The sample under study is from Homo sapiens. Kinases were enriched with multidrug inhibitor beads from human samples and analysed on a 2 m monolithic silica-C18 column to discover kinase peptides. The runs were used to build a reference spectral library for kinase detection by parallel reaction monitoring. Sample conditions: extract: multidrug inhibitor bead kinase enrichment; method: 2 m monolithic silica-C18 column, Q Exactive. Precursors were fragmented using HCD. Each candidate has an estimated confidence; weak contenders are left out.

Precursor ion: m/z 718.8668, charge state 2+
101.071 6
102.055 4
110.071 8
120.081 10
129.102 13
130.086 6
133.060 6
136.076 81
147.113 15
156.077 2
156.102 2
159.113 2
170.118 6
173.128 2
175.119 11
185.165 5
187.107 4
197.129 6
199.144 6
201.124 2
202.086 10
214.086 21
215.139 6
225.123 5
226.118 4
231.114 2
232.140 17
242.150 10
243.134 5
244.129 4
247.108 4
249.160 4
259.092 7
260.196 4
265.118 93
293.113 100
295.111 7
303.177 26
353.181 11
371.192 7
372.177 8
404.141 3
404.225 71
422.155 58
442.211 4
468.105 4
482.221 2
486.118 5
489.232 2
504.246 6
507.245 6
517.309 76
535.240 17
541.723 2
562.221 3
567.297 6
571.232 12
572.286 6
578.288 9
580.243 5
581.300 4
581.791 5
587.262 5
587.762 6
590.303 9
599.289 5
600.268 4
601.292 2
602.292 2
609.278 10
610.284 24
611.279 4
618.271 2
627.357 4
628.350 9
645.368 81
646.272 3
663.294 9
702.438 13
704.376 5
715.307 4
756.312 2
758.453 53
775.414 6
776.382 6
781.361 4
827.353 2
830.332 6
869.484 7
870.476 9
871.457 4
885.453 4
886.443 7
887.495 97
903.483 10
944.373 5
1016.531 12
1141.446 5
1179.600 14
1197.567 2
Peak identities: {"y1 +R": 175.119, "y2 +G": 232.140, "y3 +A": 303.177, "y4 +T": 404.225, "y5 +I": 517.309, "y6 +Q": 645.368, "y7 +L": 758.453, "y8 +E": 887.495, "y9 +E": 1016.531, "y10 +Y": 1179.600, "y10++": 590.303, "y6-H2O": 627.357, "y8-H2O": 869.484, "y8-NH3": 870.476, "y10-H2O++": 581.300, "y10-NH3++": 581.791, "a1": 102.055, "internal-IT-H2O": 197.129, "internal-IT": 215.139, "internal-EL-H2O": 225.123, "internal-LQ": 242.150, "internal-EL": 243.134, "internal-EE": 259.092, "internal-YE-CO": 265.118, "internal-YE": 293.113, "internal-ELQ-H2O": 353.181, "internal-ELQ": 371.192, "internal-EEL": 372.177, "internal-YEE": 422.155, "internal-YEEL": 535.240, "immonium Q": 101.071, "immonium Y": 136.076}
Top hit: (ac)-SKYEELQITAGR - 80% or SK(ac)YEELQITAGR - 10%
The peaks do not settle the modification site.
Source protein: Keratin, type II cytoskeletal 1 (KRT1, P04264); Protein's organism: Homo sapiens; Neutral mass: 1435.719 Da